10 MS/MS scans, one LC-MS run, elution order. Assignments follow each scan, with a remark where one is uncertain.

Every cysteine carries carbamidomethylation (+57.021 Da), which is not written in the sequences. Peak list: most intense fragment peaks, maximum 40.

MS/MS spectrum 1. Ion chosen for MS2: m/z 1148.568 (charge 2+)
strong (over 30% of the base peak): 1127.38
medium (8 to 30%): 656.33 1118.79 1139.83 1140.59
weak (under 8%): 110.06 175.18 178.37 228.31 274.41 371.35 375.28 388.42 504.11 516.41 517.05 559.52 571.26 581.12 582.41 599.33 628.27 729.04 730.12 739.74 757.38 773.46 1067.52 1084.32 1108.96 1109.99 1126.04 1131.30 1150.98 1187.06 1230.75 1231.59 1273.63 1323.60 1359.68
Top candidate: LNFSHGTHEYHAETIK(+43.01)NVR
ID confidence: low, 50%
Assignments:
110.06  immonium H
175.18  y1
228.31  b2
274.41  y2
375.28  b3
388.42  y3
559.52  y4
571.26  a5
582.41  b5-17
599.33  b5
656.33  b6
757.38  b7
773.46  y6
1139.83  precursor-18^2+
1273.63  y10
1323.60  b11

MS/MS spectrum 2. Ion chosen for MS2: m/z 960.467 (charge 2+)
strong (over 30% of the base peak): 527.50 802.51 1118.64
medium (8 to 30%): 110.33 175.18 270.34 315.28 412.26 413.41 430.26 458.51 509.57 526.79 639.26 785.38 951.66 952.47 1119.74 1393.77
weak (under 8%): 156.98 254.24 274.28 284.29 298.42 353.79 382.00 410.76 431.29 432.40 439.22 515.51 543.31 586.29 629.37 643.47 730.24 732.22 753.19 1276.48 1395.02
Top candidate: RPSAN(+0.98)CDPYAVTEAIVR
ID confidence: fairly high, 90%
Order not shown by the fragments: R1-P2, S3-A4, C6-D7, P8-E13, A14-I15
Assignments:
175.18  y1
254.24  b2
274.28  y2
412.26  b4
458.51  y4
527.50  b5
785.38  b7-17
802.51  b7
951.66  precursor-18^2+
1118.64  y10
1119.74  y10 13C
1393.77  y12

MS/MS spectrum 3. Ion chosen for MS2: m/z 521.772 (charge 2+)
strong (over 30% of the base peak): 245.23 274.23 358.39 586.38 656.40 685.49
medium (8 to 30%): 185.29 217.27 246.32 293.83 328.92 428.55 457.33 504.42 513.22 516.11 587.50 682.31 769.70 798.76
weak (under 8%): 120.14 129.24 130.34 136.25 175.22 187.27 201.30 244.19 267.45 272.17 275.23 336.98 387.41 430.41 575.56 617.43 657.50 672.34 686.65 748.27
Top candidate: EDLVEVNPK
ID confidence: fairly high, 95%
Order not shown by the fragments: E1-D2, E5-V6, P8-K9
Assignments:
129.24  y1-18
217.27  a2
244.19  y2
245.23  b2
293.83  y5^2+
358.39  y3
457.33  b4 or y4
513.22  precursor-18^2+
586.38  y5 or b5
685.49  y6
686.65  y6 13C
798.76  y7

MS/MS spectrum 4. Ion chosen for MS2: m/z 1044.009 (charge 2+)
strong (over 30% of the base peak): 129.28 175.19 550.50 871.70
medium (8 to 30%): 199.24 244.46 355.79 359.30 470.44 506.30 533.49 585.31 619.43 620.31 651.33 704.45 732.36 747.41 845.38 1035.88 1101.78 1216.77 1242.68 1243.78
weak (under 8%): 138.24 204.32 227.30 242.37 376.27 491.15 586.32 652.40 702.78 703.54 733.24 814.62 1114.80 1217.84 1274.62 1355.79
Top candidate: LIKDDFLQQN(+0.98)GYTPYDR
ID confidence: fairly high, 95%
Order not shown by the fragments: K3-D4, P14-D16
Assignments:
175.19  y1
199.24  a2
227.30  b2
470.44  b4
533.49  y4-17
550.50  y4
585.31  b5
586.32  b5 13C
651.33  y5
652.40  y5 13C
704.45  a6
732.36  b6
733.24  b6 13C
814.62  y6
845.38  b7
871.70  y7
1101.78  b9
1114.80  y9
1216.77  b10
1217.84  b10 13C
1242.68  y10
1243.78  y10 13C
1355.79  y11

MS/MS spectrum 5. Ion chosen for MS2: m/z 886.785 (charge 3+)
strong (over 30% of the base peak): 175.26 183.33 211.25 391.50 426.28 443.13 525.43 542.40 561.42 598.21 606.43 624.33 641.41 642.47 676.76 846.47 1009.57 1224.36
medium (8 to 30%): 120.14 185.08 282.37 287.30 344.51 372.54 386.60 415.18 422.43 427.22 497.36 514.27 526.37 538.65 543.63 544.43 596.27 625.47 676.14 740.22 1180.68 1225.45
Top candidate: VDK(+43.01)GVVPLAGTDGETTTQGLDGLSER
ID confidence: very low, 20%
Other contenders: (+43.01)-VDKGVVPLAGTDGETTTQGLDGLSER, very low, 15%
The site of the modification is ambiguous.
Assignments, taking the likeliest candidate:
175.26  y1
287.30  y2-17
391.50  y3
426.28  b8^2+ or b4-17
443.13  b4
538.65  y10^2+
542.40  b5
561.42  y5
641.41  b6
642.47  b6 13C
676.14  y6
846.47  y8
1009.57  y20^2+

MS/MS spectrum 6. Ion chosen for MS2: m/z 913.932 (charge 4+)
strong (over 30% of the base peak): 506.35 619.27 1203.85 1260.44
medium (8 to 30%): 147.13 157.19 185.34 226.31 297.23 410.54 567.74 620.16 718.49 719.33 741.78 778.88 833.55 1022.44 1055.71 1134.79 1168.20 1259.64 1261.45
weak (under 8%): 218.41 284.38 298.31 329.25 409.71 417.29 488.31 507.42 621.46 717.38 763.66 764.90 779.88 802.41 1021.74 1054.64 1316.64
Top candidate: AIVDCGFEHPSEVQHECIPQAILGMDVLCQAK as its M+1 isotope
ID confidence: low, 60%
Other contenders: AIVDCGFEHPSEVQ(+0.98)HECIPQAILGMDVLCQAK, very low, 15%; AIVDCGFEHPSEVQHECIPQ(+0.98)AILGMDVLCQAK, very low, 5%
Assignments, taking the likeliest candidate:
147.13  y1
157.19  a2
185.34  b2
218.41  y2
284.38  b3
329.25  y3-17
417.29  y7^2+
488.31  y4-18
506.35  y4
507.42  y4 13C
567.74  y10^2+
619.27  y5
620.16  y5 13C
718.49  y6
778.88  b20^3+
833.55  y7
1021.74  y9
1134.79  y10
1259.64  b22^2+

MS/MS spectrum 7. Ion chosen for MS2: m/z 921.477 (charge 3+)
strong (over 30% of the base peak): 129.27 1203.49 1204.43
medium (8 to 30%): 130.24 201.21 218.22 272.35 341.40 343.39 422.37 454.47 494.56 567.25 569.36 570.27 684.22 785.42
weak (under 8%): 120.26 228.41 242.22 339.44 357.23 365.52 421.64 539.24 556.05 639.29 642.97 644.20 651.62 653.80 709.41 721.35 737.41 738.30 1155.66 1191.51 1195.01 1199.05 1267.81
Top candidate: DLKPENLLIDHQGYIQVTDFGFAK as its M+1 isotope
ID confidence: low, 40%
Other contenders: DLKPEN(+0.98)LLIDHQGYIQVTDFGFAK, very low, 20%; DLKPENLLIDHQ(+0.98)GYIQVTDFGFAK, very low, 10%; DLKPENLLIDHQGYIQ(+0.98)VTDFGFAK, very low, 10%
Assignments, taking the likeliest candidate:
120.26  immonium F
129.27  y1-18
201.21  a2 or y2-17
218.22  y2
357.23  b3
422.37  y4
454.47  b4
569.36  y5
651.62  y17^3+
684.22  y6
785.42  y7
1199.05  b21^2+
1203.49  y21^2+

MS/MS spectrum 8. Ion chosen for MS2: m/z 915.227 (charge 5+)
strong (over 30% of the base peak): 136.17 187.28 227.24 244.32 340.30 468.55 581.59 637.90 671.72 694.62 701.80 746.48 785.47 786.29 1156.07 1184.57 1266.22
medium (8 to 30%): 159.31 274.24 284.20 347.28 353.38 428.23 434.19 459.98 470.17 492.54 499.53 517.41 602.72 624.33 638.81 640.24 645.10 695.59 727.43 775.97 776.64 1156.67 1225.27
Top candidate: RHPYFYAPELLYYAEQYN(+0.98)EILTQCCAEADKESCLTPK
ID confidence: low, 50%
Other contenders: RHPYFYAPELLYYAEQYNEILTQCCAEADKESCLTPK as its M+1 isotope, very low, 25%; RHPYFYAPELLYYAEQYNEILTQ(+0.98)CCAEADKESCLTPK, very low, 5%; RHPYFYAPELLYYAEQ(+0.98)YNEILTQCCAEADKESCLTPK, very low, 5%
Assignments, taking the likeliest candidate:
136.17  immonium Y
244.32  y2
353.38  y6^2+
468.55  b7^2+
581.59  b9^2+
637.90  b10^2+
694.62  b11^2+
775.97  b12^2+
1184.57  y20^2+
1225.27  b19^2+
1266.22  y21^2+

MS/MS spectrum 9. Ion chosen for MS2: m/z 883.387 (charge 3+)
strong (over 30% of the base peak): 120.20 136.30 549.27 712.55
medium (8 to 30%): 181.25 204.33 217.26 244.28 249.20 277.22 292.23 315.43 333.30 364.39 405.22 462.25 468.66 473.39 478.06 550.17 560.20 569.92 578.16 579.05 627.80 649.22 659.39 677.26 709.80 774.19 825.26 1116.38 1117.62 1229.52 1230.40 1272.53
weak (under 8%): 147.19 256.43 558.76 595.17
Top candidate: NESCSVNYTTDFIYQLYSEEGK as its M+1 isotope
ID confidence: medium, 80%
Other contenders: NESCSVN(+0.98)YTTDFIYQLYSEEGK, very low, 5%
Assignments, taking the likeliest candidate:
120.20  immonium F
136.30  immonium Y
147.19  y1
204.33  y2
244.28  b2
333.30  y3
462.25  y4
549.27  y5
550.17  y5 13C
558.76  y9^2+
560.20  b5-18
578.16  b5
649.22  a6
659.39  b6-18
677.26  b6
709.80  b12^2+
712.55  y6
774.19  b7-17
825.26  y7
1116.38  y9
1229.52  y10

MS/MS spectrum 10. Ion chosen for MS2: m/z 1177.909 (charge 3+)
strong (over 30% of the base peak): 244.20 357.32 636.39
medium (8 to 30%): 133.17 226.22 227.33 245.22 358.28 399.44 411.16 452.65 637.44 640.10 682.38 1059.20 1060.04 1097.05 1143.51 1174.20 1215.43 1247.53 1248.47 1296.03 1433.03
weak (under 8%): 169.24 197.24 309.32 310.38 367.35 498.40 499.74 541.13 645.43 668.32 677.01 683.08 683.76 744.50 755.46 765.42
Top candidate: DQIPSPGLMVFPKPQ(+0.98)TALEYTFSMSEPQTYK
ID confidence: low, 60%
Other contenders: DQIPSPGLMVFPKPQTALEYTFSMSEPQ(+0.98)TYK, very low, 10%; DQIPSPGLMVFPKPQTALEYTFSMSEPQTYK as its M+1 isotope, very low, 5%
Assignments, taking the likeliest candidate:
226.22  b2-18
244.20  b2
310.38  y2
357.32  b3
411.16  y3
541.13  b5
636.39  y5
637.44  y5 13C
765.42  y6
1059.20  y28^3+
1097.05  y29^3+
1174.20  y20^2+
1247.53  y21^2+

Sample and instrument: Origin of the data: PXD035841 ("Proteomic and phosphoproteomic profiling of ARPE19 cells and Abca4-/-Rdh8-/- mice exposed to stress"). The study's record names Homo sapiens and Mus musculus. Conditions of this sample: genotype: Abca4-/-Rdh8-/- double knockout; material: retina. Protease: trypsin. How were the spectra acquired? On Orbitrap Fusion Lumos, using HCD. The fragment scans are low resolution (about ±0.5 m/z).